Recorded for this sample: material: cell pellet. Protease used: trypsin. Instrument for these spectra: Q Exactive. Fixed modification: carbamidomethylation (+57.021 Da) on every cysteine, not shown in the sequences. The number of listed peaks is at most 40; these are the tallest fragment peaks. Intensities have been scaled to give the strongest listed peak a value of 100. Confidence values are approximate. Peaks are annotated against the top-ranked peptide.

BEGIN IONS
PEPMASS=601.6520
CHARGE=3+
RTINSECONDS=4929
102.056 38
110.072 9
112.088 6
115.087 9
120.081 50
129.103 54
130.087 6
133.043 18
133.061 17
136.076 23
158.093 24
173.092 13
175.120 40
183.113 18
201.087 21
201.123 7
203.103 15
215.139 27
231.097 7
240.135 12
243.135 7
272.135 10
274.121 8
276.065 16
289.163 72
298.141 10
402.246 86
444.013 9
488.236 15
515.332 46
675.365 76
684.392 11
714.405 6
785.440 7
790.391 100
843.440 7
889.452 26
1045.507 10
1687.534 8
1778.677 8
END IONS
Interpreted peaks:
mz,ion
102.056,imm(E)
112.088,imm(R-NH3)
133.043,imm(C(cam))
158.093,y1-NH3
173.092,int. AE-CO
175.120,y1
201.087,int. AE
203.103,a2
215.139,int. EL-CO
231.097,b2
243.135,int. EL
272.135,y3-NH3
274.121,int. CL
276.065,int. DC
289.163,y3
402.246,y4
488.236,b4
515.332,y5
675.365,y6
714.405,b6
785.440,b7
790.391,y7
889.452,y8
Candidate sequences: {"TEKELLAEVDCLLGGR": "99%"}
Elemental formula: C76H131N21O27S | Calculated mass: 1801.9244 Da | Error: +5.4 ppm | Explained intensity: 72% | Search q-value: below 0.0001 | Protein match: ATP-dependent zinc metalloprotease FtsH (ftsH, A0AA87TEG4) | Position in protein: 516-531